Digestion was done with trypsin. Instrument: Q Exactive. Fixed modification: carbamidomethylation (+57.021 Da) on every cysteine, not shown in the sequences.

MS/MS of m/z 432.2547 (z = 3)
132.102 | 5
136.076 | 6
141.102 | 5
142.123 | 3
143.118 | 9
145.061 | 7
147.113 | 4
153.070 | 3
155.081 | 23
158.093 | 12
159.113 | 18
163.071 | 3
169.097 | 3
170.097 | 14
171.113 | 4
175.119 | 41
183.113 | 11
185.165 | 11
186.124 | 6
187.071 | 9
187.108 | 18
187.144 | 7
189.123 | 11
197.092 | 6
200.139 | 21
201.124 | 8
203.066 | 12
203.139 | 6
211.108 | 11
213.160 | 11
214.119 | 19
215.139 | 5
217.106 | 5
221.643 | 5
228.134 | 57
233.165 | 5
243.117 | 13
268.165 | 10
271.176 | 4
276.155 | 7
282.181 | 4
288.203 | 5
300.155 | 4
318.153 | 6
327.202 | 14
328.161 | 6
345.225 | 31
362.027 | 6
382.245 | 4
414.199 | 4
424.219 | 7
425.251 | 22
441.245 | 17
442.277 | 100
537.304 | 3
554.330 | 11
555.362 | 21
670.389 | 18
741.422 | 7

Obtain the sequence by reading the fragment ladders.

Precursor at m/z 432.2547 and 3+, hence neutral mass 1293.742 Da.

y ions: C-terminus first, starting mass water plus a proton (19.018):
y1 175.119: +156.101 = R
y2 288.203: +113.084 = L/I
y3 345.225: +57.022 = G
y4 442.277: +97.052 = P
y5 555.362: +113.085 = L/I
y6 670.389: +115.027 = D
y7 741.422: +71.033 = A
From the end of the y ladder to the whole peptide (MH+): 553.33 = a gap that this step does not resolve

b series (read from the N-terminus; start 1.007, a proton):
b2 228.134: +227.127 = tentatively A + R, or L/I + N, or Q + V, order unknown
b3 327.202: +99.068 = V
b4 441.245: +114.043 = N
b5 554.330: +113.085 = L/I

Result: (227.127 Da)VNLADLPGLR, incomplete where a mass is shown. Leu and Ile weigh the same, so both are written L.

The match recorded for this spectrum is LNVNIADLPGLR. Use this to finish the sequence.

The gap of 227.127 is LN, calculated 227.127.
The whole peptide comes to 1293.740 Da, against 1293.742 measured.

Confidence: confident
Fragment assignments: y1 (175.119), y2 (288.203), y3 (345.225), y4 (442.277), y4++ (221.643), y5 (555.362), y6 (670.389), y7 (741.422), b2 (228.134), b3 (327.202), b4 (441.245), b5 (554.330), y1-NH3 (158.093), y2-NH3 (271.176), y4-NH3 (425.251), b2-NH3 (211.108), b4-NH3 (424.219), b5-NH3 (537.304), a2 (200.139), int GL-CO (143.118), int PG (155.081), int GL (171.113), int NV-CO (186.124), int AD (187.071), int NV (214.119), int LPG (268.165), int IAD (300.155), int NVN (328.161), int NIAD (414.199)